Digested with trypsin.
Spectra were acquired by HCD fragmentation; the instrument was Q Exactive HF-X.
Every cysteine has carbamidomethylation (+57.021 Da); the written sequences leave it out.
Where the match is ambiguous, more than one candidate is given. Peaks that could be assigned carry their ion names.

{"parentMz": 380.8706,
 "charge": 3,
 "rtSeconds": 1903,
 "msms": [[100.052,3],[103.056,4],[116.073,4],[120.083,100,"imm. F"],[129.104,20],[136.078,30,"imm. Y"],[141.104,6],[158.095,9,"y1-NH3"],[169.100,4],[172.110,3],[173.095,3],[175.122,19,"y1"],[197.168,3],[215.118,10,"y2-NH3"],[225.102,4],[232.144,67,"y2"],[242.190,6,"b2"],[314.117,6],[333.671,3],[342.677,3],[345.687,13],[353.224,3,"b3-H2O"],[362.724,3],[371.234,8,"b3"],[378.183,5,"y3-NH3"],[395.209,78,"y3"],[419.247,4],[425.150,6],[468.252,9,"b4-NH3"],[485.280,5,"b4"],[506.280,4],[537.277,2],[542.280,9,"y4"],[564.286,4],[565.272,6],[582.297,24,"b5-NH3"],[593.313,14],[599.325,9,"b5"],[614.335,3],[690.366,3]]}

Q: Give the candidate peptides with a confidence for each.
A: KLENNFYGR
Certainty: firm, 99%

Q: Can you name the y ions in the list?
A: y1, y2, y3 and y4.

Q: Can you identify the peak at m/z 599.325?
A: m/z 599.325 represents b5, namely the first 5 residues (KLENN), charge 1+.

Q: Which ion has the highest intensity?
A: m/z 120.083 corresponds to imm. F, i.e. the immonium ion of phenylalanine.